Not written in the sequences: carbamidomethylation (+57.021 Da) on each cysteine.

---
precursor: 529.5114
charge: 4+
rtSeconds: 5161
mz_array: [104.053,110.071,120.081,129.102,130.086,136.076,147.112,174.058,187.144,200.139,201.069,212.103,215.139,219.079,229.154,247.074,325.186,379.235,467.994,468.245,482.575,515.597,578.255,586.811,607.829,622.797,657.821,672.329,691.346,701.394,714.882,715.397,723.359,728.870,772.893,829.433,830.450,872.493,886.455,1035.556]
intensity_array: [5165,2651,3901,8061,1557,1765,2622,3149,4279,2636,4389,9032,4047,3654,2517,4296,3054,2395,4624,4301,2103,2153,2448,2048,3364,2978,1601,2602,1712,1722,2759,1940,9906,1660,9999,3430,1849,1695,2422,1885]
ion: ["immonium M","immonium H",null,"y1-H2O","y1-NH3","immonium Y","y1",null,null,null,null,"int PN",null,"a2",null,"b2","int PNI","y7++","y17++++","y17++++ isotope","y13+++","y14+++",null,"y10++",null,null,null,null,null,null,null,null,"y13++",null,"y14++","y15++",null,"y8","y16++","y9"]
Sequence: MDPNIVGSEHYDVARGVQK (very high)
Cleavages seen: 10 of 18
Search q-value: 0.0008
Protein's organism: Homo sapiens
Termini: one end was not made by the enzyme
Residues the ladder does not order: M1-D2, G7-E9, V13-Q18

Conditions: The material is from Homo sapiens. Sample details: material: brain; extract: sarkosyl-insoluble fraction; method: label-free LC-MS/MS, Q Exactive Plus. Protease used: trypsin. The data were collected using HCD fragmentation.